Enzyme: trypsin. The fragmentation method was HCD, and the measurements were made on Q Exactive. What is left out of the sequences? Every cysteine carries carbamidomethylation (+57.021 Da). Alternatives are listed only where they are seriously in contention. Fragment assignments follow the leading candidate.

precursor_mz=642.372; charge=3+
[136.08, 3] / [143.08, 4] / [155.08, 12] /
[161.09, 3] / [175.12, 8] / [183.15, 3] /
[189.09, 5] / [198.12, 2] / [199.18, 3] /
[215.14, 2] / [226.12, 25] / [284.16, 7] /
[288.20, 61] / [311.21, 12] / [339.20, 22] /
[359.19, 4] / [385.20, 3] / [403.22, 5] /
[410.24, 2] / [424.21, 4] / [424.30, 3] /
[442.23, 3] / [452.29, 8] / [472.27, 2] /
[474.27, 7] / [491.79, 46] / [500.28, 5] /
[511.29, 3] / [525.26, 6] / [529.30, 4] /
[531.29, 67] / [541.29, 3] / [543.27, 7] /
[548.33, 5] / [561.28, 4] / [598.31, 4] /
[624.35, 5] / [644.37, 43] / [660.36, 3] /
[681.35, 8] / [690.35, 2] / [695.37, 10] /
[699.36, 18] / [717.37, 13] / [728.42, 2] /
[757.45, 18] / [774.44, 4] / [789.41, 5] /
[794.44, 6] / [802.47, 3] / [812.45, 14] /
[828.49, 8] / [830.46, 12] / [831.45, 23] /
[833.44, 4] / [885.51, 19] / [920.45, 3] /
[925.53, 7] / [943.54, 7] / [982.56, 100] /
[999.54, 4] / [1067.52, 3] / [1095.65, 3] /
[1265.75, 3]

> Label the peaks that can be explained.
{"y1 +R": 175.12, "y2 +I": 288.20, "y4 +AD": 474.27, "y5 +G": 531.29, "y6 +I": 644.37, "y7 +L": 757.45, "y8 +A": 828.49, "y9 +G": 885.51, "y10 +P": 982.56, "y10^2": 491.79, "y11 +L": 1095.65, "y11^2": 548.33, "y13 +GL": 1265.75, "b2 +TS": 189.09, "b6": 561.28, "b7 +V": 660.36, "b8 +G": 717.37, "b9 +L": 830.46, "b10 +L": 943.54, "b3-18": 284.16, "b4-18": 385.20, "b6-18": 543.27, "b8-18": 699.36, "b9-18": 812.45, "b10-18": 925.53, "a2": 161.09, "int(PG)": 155.08, "int(IT)": 215.14, "int(PGA)": 226.12, "int(LPGA)": 339.20, "int(TSAV)": 359.19, "int(PGALI)": 452.29}

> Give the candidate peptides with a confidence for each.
{"TSITSAVGLLPGALIGADIR": "99%"}

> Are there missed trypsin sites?
No missed sites.

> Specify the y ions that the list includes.
y1, y2, y4, y5, y6, y7, y8, y9, y10, y11 and y13.

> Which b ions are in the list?
b2, b6, b7, b8, b9 and b10.

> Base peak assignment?
m/z 982.56 is due to y10, that is, the last 10 residues (PGALIGADIR), charge 1+.